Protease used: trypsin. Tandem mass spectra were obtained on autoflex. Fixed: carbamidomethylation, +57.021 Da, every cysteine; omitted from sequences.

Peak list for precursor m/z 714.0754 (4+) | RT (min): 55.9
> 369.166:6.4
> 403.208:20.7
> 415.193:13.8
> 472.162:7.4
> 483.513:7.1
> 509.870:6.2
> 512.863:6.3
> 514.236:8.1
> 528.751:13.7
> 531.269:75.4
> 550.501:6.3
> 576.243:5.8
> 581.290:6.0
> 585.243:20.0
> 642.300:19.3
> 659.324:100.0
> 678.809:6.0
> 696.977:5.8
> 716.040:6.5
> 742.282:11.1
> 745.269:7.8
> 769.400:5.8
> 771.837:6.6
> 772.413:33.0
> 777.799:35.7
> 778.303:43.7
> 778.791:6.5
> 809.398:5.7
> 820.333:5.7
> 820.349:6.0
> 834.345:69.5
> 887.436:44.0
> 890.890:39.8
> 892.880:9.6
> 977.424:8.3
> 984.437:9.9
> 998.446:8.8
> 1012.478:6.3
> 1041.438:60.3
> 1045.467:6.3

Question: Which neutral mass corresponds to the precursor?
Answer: The calculation (m/z − 1.00728) × 4 returns 2852.272 Da.

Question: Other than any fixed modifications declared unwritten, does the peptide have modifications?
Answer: No, nothing to report.

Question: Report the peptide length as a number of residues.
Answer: A total of 24 residues.

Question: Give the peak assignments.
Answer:
y3 +MPR	403.208
y4 +Q	531.269
y5 +Q	659.324
y6 +I	772.413
y7 +D	887.436
b4	472.162
b5 +I	585.243
b6 +C	745.269
b13²⁺	742.282
b14²⁺ +A	777.799
b15²⁺ +L	834.345
b16²⁺ +I	890.890
b18²⁺ +WD	1041.438
y4-NH3	514.236
y5-NH3	642.300
y8-NH3²⁺	528.751
internal IWD	415.193
b14²⁺ M+1	778.303

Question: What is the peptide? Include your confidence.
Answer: SSCHICTAADDHQALIWDIQQMPR
Probability correct: 99%
Other possibilities: none

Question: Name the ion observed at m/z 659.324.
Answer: You are looking at y5 at m/z 659.324, which corresponds to the last 5 residues (QQMPR), charge 1+.

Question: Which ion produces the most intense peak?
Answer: The signal at m/z 659.324 is annotated y5: the last 5 residues (QQMPR), charge 1+.

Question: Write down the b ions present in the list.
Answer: b4, b5, b6, b13, b14, b15, b16 and b18.